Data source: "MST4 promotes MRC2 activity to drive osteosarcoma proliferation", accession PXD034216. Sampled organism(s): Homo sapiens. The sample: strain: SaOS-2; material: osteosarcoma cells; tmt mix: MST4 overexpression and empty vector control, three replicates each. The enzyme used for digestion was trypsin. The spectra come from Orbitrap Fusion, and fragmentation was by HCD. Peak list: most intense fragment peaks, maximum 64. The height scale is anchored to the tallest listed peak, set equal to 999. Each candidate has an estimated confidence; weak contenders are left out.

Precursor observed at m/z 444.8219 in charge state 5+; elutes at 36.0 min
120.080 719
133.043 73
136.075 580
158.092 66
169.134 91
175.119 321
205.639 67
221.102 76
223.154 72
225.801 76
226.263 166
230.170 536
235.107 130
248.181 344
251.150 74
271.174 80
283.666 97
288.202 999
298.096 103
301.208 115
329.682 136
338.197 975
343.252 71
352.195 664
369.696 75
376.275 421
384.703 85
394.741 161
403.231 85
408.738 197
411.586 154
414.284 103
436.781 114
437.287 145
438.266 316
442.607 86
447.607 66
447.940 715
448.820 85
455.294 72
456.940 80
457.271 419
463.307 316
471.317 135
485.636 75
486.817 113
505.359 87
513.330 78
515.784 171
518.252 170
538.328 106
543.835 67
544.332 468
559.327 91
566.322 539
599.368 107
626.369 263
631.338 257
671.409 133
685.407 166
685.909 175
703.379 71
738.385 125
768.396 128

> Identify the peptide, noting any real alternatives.
- (+229.16)-AHQHLVDFDC(+57.02)HLDDIR (prob. 0.99)

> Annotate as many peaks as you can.
120.080: immonium F, 133.043: immonium C(cam), 158.092: y1-NH3, 175.119: y1, 230.170: cleaved tag, 271.174: y2-NH3, 283.666: b3^2+, 288.202: y2, 301.208: b1, 352.195: b4^2+, 384.703: y6^2+, 403.231: y3, 408.738: b5^2+, 438.266: b2, 515.784: b7^2+, 518.252: y4, 538.328: a3, 566.322: b3, 631.338: y5, 703.379: b4, 768.396: y6

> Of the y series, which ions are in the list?
y1, y2, y3, y4, y5 and y6.